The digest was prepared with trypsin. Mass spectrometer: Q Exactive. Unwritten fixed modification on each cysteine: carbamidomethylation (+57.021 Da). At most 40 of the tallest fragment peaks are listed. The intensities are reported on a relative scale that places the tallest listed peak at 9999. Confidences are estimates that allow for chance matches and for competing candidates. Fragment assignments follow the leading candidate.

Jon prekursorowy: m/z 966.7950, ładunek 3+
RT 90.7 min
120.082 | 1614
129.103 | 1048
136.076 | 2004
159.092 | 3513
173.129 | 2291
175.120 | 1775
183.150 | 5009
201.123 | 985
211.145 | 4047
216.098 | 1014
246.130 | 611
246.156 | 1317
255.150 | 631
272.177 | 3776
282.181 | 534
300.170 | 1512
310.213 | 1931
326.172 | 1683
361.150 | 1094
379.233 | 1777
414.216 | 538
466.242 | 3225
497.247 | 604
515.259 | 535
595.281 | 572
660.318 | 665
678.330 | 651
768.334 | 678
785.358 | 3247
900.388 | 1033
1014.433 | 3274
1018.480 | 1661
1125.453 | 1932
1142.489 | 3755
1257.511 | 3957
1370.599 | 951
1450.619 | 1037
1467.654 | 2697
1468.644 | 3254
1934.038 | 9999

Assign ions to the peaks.
183.150,int(PI-CO)
211.145,int(PI)
1257.511,y10
272.177,a2
1142.489,y9
159.092,immonium W
1014.433,y8
1468.644,y12 isotope
785.358,y6
466.242,y4
1467.654,y12
173.129,int(SI-CO)
136.076,immonium Y
1125.453,y9-NH3
310.213,int(PIV)
175.120,y1
326.172,int(DPL)
300.170,b2
246.156,y2
1450.619,y12-NH3
900.388,y7
216.098,int(NT)
201.123,int(SI)
1370.599,y11
768.334,y6-NH3
660.318,b5-H2O
678.330,b5
497.247,b4-H2O
595.281,y5
414.216,b3
515.259,b4

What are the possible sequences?
1. WINTYPIVSIEDPLDQNDW(+3.99)EGYAR - good